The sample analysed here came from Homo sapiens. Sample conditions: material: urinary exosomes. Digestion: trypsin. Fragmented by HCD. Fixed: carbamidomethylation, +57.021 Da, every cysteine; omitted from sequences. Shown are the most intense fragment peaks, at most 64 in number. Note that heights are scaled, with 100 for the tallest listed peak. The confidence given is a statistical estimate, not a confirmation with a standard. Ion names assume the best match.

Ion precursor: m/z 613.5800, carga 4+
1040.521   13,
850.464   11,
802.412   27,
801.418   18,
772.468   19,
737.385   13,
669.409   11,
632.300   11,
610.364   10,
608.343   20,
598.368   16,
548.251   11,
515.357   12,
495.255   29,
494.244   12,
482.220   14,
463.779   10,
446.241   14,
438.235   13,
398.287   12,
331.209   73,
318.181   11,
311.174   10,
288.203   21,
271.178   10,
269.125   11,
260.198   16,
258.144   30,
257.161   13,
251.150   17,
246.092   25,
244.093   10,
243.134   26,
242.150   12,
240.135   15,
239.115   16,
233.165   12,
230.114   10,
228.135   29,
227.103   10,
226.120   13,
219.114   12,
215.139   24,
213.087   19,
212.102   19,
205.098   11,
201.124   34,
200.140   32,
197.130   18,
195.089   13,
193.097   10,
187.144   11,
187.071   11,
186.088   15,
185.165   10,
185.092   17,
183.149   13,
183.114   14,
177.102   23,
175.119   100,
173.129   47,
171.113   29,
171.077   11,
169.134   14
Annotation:
175.119  y1 +R
331.209  y3 +GV
446.241  y4 +N[Deamidated]
632.300  y6 +GE
802.412  y8 +GI
1040.521  y10 +TH
398.287  b3 +RIK
610.364  b5 +PD
438.235  b12³⁺
257.161  y2-NH3
737.385  b7-NH3
228.135  GIG internal
What it could be:
#1 RIKPDGSSLMNIVTHGIGEN[Deamidated]GVR - probable, 90%
Elemental formula: C103H175N33O34S | Share of listed intensity explained: 27% | Source protein: Low-density lipoprotein receptor-related protein 2 (LRP2, P98164) | Location: 2126-2148